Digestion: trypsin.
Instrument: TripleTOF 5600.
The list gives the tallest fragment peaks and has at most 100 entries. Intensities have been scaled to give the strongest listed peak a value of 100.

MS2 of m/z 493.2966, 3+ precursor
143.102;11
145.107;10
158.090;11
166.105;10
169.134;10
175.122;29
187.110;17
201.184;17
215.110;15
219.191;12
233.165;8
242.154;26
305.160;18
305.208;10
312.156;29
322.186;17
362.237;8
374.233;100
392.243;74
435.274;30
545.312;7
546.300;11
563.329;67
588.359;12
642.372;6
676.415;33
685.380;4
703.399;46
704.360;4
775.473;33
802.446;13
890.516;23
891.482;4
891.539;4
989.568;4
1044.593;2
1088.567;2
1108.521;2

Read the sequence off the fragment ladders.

The 3+ precursor at m/z 493.2966 corresponds to a neutral mass of 1476.868 Da.

y-ion series, C-terminus onward, starting at 19.018 (water plus a proton):
y1 175.122: +156.104 = R
y2 322.186: +147.064 = F
y3 435.274: +113.088 = L/I
y4 563.329: +128.055 = Q
y5 676.415: +113.086 = L/I
y6 775.473: +99.058 = V
y7 890.516: +115.043 = D
y8 989.568: +99.052 = V
Gap between the last y ion and the whole peptide (MH+): 488.31 = a mass that would fit A + L/I, or P + S, after taking off the terminal +304.21

Series: b; read from: N-terminus; start: a proton (1.007):
b1 392.243: +391.236 = S with the terminal +304.21
b3 588.359: +196.116 = a mass that would fit P + V
b4 703.399: +115.040 = D

Joining the ladders at b 392.243 and y 989.568: 97.07 = P

Assigned peptide [iTRAQ8plex]-SPVDVLQIFR, theoretical mass 1476.861 Da. Note that the steps do not separate L from I.

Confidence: 0.99
Ion assignments:
* 392.243 = b1
* 563.329 = y4
* 703.399 = b4
* 676.415 = y5
* 775.473 = y6
* 435.274 = y3
* 312.156 = int. PVD
* 175.122 = y1
* 890.516 = y7
* 305.160 = y2-17
* 322.186 = y2
* 802.446 = b5
* 588.359 = b3
* 546.300 = y4-17
* 158.090 = y1-17
* 685.380 = b4-18
* 989.568 = y8